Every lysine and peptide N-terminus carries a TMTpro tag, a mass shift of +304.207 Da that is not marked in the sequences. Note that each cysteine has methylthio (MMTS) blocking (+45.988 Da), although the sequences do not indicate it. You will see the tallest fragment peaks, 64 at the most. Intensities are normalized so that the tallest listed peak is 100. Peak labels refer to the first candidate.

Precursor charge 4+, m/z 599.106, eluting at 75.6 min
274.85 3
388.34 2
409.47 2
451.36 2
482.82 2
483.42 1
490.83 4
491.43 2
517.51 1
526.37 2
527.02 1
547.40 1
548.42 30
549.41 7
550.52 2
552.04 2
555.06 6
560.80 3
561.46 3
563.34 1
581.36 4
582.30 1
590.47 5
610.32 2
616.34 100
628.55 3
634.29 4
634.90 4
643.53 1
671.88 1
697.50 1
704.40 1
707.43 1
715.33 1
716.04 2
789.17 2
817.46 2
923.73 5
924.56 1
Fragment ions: 274.85 (y2^2) | 482.82 (b6^2) | 490.83 (y3^2) | 548.42 (y2) | 549.41 (y2 isotope) | 555.06 (y4^2) | 560.80 (b8-H2O^2) | 616.34 (b11^3) | 628.55 (y5^2) | 923.73 (b11^2)
Candidates: {"NADVLFSSFQKPK": "very strong"}
Mods: only the fixed ones
Chemical formula: C92[13C]21H180N20[15N]6O29
Matched intensity: 74%
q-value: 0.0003
Source protein: Chromodomain-helicase-DNA-binding protein 7 (CHD7, Q9P2D1)
Location: 2612-2624
Organism: Homo sapiens
Measured neutral mass: 2392.395 Da

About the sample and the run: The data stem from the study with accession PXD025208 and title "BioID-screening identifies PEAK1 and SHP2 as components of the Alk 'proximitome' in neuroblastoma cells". The material is from Homo sapiens. Sample details: strain: neuroblastoma cell line expressing inducible ALK-BirA*; material: cells; extract: streptavidin pull-down of biotinylated proteins. Digestion of the proteins employed trypsin. Mass spectrometer Orbitrap Fusion Lumos, fragmentation CID. Fragment masses are of low resolution, good to about 0.5 m/z.